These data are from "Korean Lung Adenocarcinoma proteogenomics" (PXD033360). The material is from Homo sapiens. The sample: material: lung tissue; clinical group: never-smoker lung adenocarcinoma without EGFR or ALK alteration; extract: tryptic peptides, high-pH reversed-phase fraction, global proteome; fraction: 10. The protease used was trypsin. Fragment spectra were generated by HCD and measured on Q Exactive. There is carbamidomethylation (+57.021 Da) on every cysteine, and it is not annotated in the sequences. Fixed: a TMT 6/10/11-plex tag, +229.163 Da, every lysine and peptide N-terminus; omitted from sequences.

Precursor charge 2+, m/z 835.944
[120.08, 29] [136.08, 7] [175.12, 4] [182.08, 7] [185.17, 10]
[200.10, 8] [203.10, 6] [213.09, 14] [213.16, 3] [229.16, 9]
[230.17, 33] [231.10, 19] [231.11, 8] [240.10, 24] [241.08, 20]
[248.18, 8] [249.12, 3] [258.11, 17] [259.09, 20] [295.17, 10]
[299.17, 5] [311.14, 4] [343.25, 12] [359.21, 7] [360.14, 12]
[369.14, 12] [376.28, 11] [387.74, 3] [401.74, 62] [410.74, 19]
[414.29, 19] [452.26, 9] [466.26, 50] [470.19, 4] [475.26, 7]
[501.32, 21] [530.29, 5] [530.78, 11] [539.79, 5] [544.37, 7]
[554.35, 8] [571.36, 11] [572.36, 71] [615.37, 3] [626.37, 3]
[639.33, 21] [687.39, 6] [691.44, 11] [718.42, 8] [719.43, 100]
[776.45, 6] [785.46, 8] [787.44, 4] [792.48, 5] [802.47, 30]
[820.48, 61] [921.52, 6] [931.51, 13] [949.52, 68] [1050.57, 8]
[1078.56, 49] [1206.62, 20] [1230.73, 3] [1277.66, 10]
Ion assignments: 719.43 -> b5, 572.36 -> b4, 949.52 -> b7, 820.48 -> b6, 1078.56 -> b8, 230.17 -> tag ion, 802.47 -> b6-H2O, 120.08 -> imm. F, 240.10 -> internal-EQ-H2O, 501.32 -> b3, 1206.62 -> b9, 259.09 -> internal-EE, 241.08 -> internal-EE-H2O, 231.10 -> internal-TE, 414.29 -> b2, 258.11 -> internal-EQ, 213.09 -> internal-TE-H2O, 931.51 -> b7-H2O, 343.25 -> b1, 360.14 -> internal-TEE, 691.44 -> a5, 295.17 -> y2, 185.17 -> internal-VL-CO, 1277.66 -> b10, 554.35 -> b4-H2O, 231.11 -> internal-FT-H2O, 200.10 -> internal-QA, 1050.57 -> a8, 136.08 -> imm. Y, 182.08 -> y1, 544.37 -> a4, 921.52 -> a7, 203.10 -> internal-TE-CO, 299.17 -> internal-QAV, 792.48 -> a6, 213.16 -> internal-VL, 249.12 -> internal-FT
Suggested sequence: LASAFTEEQAVLY
Certainty: 99%
Molecular formula: C74[13C]4H120N15[15N]O24 | Bonds covered: 12 of 12 | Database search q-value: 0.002 | Protein: Signal recognition particle subunit SRP68 (SRP68, Q9UHB9) | Observed mass: 1669.873 Da | Termini: one end was not made by the enzyme